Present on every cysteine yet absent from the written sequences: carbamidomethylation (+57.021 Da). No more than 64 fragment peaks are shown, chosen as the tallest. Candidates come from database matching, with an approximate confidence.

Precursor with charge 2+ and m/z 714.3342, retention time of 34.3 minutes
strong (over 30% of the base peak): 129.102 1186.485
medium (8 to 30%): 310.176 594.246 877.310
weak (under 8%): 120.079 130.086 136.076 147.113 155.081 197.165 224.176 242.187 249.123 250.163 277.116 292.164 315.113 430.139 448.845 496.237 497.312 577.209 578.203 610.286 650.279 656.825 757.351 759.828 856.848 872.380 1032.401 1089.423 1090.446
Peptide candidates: {"KIPGCDFNADYK": "99%"}
Molecular formula: C63H94N16O20S | Mass error: -0.9 ppm | Intensity explained: 80% | Backbone bonds with an ion: 10 of 11 | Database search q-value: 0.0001 | Taxon: Plasmodium falciparum | Residues whose order the peaks leave open: A9-D10
Assignments:
ion	m/z
imm(F)	120.08
y_1-H2O	129.10
y_1-NH3	130.09
imm(Y)	136.08
y_1	147.11
int. PG	155.08
b_2-H2O	224.18
b_2	242.19
y_2-H2O	292.16
y_2	310.18
int. PGC	315.11
int. PGCD	430.14
y_4	496.24
int. PGCDF	577.21
y_5	610.29
y_11^2	650.28
y_6	757.35
y_7	872.38
y_8	1032.40
y_9	1089.42
y_10	1186.49

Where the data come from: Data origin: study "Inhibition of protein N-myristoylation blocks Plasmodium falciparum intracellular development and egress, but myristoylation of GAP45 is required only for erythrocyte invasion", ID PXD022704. The material is from Plasmodium falciparum 3D7. The study tests how inhibiting N-myristoyltransferase with IMP-1002 during schizogony affects protein myristoylation in synchronized blood-stage Plasmodium falciparum. Parasites were metabolically labelled with the myristic acid analogue YnMyr for 11 hours (34 to 45 hours post-invasion) in the presence of IMP-1002 or DMSO. Labelled proteins were click-tagged, enriched on neutravidin and quantified label-free, with 3 biological replicates each injected 3 times. Recorded for this sample: strain: 3D7; material: schizont-stage parasites (saponin-lysed infected erythrocytes); treatment: vehicle (DMSO); time: 11 hours labelling, 34 to 45 hours post-invasion; medium: RPMI 1640 with Albumax II; extract: YnMyr-labelled proteins, neutravidin enriched. The proteins underwent trypsin digestion. Measurements were performed with Q Exactive as the instrument.